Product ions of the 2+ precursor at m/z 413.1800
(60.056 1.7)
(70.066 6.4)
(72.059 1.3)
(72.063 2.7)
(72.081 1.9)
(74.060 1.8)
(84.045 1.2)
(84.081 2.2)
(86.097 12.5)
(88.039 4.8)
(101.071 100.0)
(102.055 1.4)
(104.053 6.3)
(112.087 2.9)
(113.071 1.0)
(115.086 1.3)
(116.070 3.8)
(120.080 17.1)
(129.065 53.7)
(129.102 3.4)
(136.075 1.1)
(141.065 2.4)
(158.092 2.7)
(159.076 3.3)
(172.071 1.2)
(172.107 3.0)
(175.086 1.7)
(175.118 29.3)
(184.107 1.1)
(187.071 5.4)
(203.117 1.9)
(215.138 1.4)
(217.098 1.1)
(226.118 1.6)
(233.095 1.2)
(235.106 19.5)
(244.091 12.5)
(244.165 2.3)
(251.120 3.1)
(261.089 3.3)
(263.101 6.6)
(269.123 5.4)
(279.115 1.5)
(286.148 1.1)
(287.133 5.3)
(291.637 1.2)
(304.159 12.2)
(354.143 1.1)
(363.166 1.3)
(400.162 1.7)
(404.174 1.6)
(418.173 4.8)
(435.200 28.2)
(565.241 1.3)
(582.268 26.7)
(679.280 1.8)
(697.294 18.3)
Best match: GADFMER
Estimated probability: 0.99
Elemental formula: C34H52N10O12S
Theoretical neutral mass: 824.3487 Da
Error: -3.9 ppm
Matched intensity: 85%
Bonds covered: 5 of 6
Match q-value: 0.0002
Taxon: Nitrospira moscoviensis
Neutral mass: 824.345 Da
Annotation:
y1 175.12
y2 304.16
y3 435.20
y4 582.27
y4^2 291.64
y5 697.29
b2 129.07
b3 244.09
y1-17 158.09
y2-18 286.15
y2-17 287.13
y3-17 418.17
y4-17 565.24
y5-18 679.28
a2 101.07
precursor-18^2 404.17
internal-AD-28 159.08
internal-AD 187.07
internal-ME-28 233.10
internal-DF-28 235.11
internal-FM-28 251.12
internal-ME 261.09
internal-DF 263.10
internal-FM 279.12
immonium E-18 84.05
immonium D 88.04
immonium E 102.06
immonium M 104.05
immonium R-17 112.09
immonium F 120.08

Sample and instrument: Sample organism: Nitrospira moscoviensis. The sample: run type: fraction series; strain: M-1; genome: NZ_CP011801.1; material: cells; medium: NOB mineral salts medium with nitrite; setting: membrane bioreactor, steady state; extract: soluble protein fraction, high pH reversed-phase fractionated; fraction: high pH fraction 2. Digestion: trypsin. Instrument = Q Exactive.